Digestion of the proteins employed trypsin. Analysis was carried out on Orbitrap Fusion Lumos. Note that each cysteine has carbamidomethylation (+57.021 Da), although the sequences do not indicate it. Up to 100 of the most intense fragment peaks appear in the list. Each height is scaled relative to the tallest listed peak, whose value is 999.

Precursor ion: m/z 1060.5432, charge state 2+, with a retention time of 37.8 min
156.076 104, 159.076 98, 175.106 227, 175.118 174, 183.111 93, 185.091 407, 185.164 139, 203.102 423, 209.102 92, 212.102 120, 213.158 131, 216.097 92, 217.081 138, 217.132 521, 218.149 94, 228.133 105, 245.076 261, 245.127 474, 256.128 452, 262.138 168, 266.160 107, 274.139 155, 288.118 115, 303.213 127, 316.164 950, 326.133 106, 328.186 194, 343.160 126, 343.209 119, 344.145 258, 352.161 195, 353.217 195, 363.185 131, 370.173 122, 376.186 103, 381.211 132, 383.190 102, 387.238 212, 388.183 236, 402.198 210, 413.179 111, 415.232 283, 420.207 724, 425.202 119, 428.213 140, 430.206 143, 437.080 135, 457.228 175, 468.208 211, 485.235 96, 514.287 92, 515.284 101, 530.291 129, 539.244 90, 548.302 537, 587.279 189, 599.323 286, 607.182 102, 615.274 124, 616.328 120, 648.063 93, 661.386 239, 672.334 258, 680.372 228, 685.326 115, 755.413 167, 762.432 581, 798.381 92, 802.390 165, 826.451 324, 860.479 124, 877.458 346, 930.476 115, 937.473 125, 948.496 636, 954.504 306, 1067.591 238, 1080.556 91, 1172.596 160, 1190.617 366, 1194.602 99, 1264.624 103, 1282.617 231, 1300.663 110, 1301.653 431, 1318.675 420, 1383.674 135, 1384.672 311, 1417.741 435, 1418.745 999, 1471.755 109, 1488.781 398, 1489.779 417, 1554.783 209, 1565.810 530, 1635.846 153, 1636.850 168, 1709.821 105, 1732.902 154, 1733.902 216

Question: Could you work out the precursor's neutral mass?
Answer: 2119.072 Da, i.e. (m/z − 1.00728) × 2.

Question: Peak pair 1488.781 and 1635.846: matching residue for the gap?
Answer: A gap of 147.065 fits phenylalanine (F), residue mass 147.068.

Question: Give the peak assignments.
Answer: 262.138 is y2 +DK, 363.185 is y3 +T, 420.207 is y4 +G, 548.302 is y5 +K, 661.386 is y6 +L, 762.432 is y7 +T, 877.458 is y8 +D, 948.496 is y9 +A, 1190.617 is y11 +EI, 1318.675 is y12 +Q, 1417.741 is y13 +V, 1488.781 is y14 +A, 1635.846 is y15 +F, 1732.902 is y16 +P, 203.102 is b2 +TT, 274.139 is b3 +A, 388.183 is b4 +N, 485.235 is b5 +P, 930.476 is b9, 1172.596 is b11 +EI, 402.198 is y4-H2O, 530.291 is y5-H2O, 1300.663 is y12-H2O, 1301.653 is y12-NH3, 1471.755 is y14-NH3, 185.091 is b2-H2O, 256.128 is b3-H2O, 370.173 is b4-H2O, 468.208 is b5-NH3, 615.274 is b6-NH3, 685.326 is b7-H2O, 1554.783 is b15-H2O, 175.106 is a2, 159.076 is internal GT, 212.102 is internal NP, 217.081 is internal DT, 217.132 is internal PF-CO, 228.133 is internal VQ, 245.127 is internal PF, 288.118 is internal ADT, 316.164 is internal PFA, 415.232 is internal PFAV, 428.213 is internal AVQE, 430.206 is internal ANPF, 672.334 is internal PFAVQE, 1489.779 is y14 M+1, 1636.850 is y15 M+1, 1733.902 is y16 M+1

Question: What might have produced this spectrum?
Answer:
  TTANPFAVQEIADTLKGTDK (very high)

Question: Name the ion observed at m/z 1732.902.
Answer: m/z 1732.902: y16, the last 16 residues (PFAVQEIADTLKGTDK), charge 1+.

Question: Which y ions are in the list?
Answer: y2, y3, y4, y5, y6, y7, y8, y9, y11, y12, y13, y14, y15 and y16.